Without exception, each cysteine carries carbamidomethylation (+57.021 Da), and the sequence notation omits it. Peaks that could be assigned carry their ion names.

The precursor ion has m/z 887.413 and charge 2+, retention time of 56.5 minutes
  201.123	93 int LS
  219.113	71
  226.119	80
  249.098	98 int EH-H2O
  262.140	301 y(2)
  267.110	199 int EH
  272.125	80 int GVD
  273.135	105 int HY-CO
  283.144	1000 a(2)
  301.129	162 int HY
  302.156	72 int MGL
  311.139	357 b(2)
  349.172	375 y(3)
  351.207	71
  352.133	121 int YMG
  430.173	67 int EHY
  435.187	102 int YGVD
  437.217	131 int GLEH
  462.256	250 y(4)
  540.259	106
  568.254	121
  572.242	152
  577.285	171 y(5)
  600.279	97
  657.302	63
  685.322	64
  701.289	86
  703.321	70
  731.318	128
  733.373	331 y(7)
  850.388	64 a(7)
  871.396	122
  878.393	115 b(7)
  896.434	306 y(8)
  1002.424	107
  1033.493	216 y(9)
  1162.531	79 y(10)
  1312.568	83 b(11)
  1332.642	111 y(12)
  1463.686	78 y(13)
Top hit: FYMGLEHYGVDLSDK
Confidence in the match: near certain, 99%
Lower-ranked matches: nothing close
Theoretical neutral mass: 1772.8080 Da
Explained intensity: 79%
Backbone bonds with an ion: 10 of 14
Organism: Leishmania mexicana
Observed mass: 1772.811 Da

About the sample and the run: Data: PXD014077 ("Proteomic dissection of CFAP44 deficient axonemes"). The biological material was derived from Leishmania mexicana MHOM/GT/2001/U1103. The sample: strain: MHOM/GT/2001/U1103 Cas9 T7; material: flagellar skeletons (axonemes) of promastigotes; genotype: parental (Cas9 T7); extract: detergent- and salt-insoluble flagellar skeleton fraction. The proteins underwent trypsin digestion. Setup: Q Exactive, HCD.